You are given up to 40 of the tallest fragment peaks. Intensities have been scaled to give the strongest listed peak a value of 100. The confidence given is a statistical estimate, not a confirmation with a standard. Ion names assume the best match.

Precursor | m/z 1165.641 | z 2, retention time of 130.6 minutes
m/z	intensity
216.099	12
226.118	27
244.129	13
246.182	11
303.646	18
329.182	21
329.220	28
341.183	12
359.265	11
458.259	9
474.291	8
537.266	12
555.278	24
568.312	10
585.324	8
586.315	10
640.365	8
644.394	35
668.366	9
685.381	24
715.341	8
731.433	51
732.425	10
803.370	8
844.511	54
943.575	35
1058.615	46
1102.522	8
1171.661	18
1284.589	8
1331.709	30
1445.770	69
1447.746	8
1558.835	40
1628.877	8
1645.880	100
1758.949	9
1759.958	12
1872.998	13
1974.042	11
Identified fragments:
m/z 216.099: TN internal
m/z 226.118: b(3)-H2O
m/z 244.129: b(3)
m/z 246.182: y(2)
m/z 329.182: ITN internal
m/z 359.265: y(3)
m/z 458.259: b(5)
m/z 474.291: y(4)
m/z 555.278: b(6)-NH3
m/z 644.394: y(6)
m/z 668.366: b(7)-NH3
m/z 685.381: b(7)
m/z 731.433: y(7)
m/z 844.511: y(8)
m/z 943.575: y(9)
m/z 1058.615: y(10)
m/z 1331.709: y(12)
m/z 1445.770: y(13)
m/z 1558.835: y(14)
m/z 1628.877: y(15)-NH3
m/z 1645.880: y(15)
m/z 1758.949: y(16)
m/z 1759.958: y(16) isotope
m/z 1872.998: y(17)
m/z 1974.042: y(18)
Match: VSGITNLSLNC[+57.0215]IDVLSGLDIVK (prob. 99%)
PTMs: carbamidomethylation on C11
Calculated mass: 2329.2563 Da
Share of listed intensity explained: 79%
Cleavages seen: 16 of 21
From protein: Adenylosuccinate synthetase (purA, Q8DW14)
Taxon: Streptococcus mutans
Observed mass: 2329.267 Da

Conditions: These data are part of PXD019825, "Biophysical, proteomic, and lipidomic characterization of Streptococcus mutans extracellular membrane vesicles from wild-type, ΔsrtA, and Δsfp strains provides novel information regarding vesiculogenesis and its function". The sample under study is from Streptococcus mutans serotype C. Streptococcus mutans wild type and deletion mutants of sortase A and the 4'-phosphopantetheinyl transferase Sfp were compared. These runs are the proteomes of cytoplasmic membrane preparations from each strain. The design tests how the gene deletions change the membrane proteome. Conditions of this sample: material: cytoplasmic membrane; medium: Terleckyj defined medium; genotype: srtA deletion. Protease used: trypsin. These spectra were measured on Q Exactive HF.